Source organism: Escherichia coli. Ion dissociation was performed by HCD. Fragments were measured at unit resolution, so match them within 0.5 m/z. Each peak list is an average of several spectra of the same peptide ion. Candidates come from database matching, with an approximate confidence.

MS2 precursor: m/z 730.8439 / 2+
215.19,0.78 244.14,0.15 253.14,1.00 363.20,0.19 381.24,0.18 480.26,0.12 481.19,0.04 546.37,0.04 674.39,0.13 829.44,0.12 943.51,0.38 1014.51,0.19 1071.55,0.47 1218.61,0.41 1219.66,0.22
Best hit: ELFGADYANVQPH, probability 0.99
Formula: C66H93N17O21
Intensity explained: 90%
Species: Escherichia coli
Order not shown by the fragments: E1-L2, D6-N9, P12-H13
Ion assignments:
a2 215.19
y2 253.14
y3-H2O 363.20
y3 381.24
y4 480.26
y4 isotope 481.19
y8 943.51
y9 1014.51
y10 1071.55
y11 1218.61
y11 isotope 1219.66